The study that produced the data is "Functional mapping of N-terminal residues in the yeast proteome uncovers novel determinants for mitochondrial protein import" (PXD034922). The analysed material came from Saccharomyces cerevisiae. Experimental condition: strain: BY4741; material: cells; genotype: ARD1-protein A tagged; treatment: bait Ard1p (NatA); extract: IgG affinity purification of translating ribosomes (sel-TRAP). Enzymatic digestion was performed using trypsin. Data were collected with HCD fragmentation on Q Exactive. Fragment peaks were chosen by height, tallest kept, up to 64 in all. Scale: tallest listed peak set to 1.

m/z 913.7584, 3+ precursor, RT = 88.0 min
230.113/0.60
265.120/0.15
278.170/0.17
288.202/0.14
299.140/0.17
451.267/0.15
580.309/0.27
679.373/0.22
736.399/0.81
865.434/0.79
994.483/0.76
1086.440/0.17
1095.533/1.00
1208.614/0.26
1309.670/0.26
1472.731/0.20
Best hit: TQFSWQYYYYTLTEEGVEYLR (0.99)
Formula: C130H175N27O39
Monoisotopic mass: 2738.2540 Da
Intensity explained: 92%
Peak labels: 230.113 [b2] | 265.120 [int. YT] | 288.202 [y2] | 451.267 [y3] | 580.309 [y4] | 679.373 [y5] | 736.399 [y6] | 865.434 [y7] | 994.483 [y8] | 1095.533 [y9] | 1208.614 [y10] | 1309.670 [y11] | 1472.731 [y12]